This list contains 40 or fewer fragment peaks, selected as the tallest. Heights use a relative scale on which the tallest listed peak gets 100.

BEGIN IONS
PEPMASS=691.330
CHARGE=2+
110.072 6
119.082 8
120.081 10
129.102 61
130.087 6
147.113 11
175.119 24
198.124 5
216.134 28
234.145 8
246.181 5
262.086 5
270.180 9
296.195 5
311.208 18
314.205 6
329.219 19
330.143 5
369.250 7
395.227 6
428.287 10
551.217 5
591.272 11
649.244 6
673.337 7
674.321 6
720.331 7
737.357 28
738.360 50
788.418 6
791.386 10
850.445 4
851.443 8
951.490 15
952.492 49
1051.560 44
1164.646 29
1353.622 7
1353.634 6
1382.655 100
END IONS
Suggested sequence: MRQLFDEASER
Reliability: 60%
Other candidates: something else, probability 40%
Precursor neutral mass: 1380.645 Da
Annotated peaks: immonium F (120.081); y1 (175.119); y5 (591.272); b6 (791.386)

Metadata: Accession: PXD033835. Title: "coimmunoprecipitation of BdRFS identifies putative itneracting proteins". Material from Brachypodium distachyon was analysed. Sample details: material: leaf; health: healthy; extract: co-immunoprecipitation eluate, in-gel trypsin digest. The peptides result from digestion with trypsin. MS instrument: Q Exactive HF. The software merged each recognised isotope cluster into one peak at charge 1.